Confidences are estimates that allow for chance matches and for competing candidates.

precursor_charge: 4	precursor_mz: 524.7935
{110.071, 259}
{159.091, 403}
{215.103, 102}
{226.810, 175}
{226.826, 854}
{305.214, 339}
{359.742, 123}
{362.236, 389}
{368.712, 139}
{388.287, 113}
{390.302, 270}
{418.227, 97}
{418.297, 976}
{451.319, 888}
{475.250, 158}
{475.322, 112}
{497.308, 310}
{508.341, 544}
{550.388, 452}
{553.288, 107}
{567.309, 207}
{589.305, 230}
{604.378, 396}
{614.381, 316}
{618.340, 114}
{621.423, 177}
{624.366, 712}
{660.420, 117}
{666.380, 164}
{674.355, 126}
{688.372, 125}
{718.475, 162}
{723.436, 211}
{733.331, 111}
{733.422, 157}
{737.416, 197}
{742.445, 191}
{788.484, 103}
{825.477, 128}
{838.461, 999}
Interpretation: (tmtpro)-LWEQIENHQYK(tmtpro)
Probability: 90%
PTMs: a TMTpro tag on the N-terminus and a TMTpro tag on K11 | Calculated mass: 2095.1348 Da | Precursor error: +4.8 ppm | Share of listed intensity explained: 38% | Bond coverage: 7 of 10 | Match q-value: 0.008 | Measured neutral mass: 2095.145 Da
Fragment matches: imm(H) = 110.071 | imm(W) = 159.091 | cleaved tag = 305.214 | a1 = 390.302 | b1 = 418.297 | y1 = 451.319 | y6-NH3++ = 553.288 | b2 = 604.378 | y2 = 614.381 | y7++ = 618.340 | b3 = 733.422 | y3 = 742.445

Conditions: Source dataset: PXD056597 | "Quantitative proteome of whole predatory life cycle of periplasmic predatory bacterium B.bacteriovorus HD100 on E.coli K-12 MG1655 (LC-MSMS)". Biological source: Bdellovibrio bacteriovorus HD100. The sample: strain: HD100 and K-12 MG1655; material: cell pellet; genotype: wild type; medium: Ca/HEPES buffer. The sample was digested using trypsin. The peptides were measured on Orbitrap Fusion Lumos.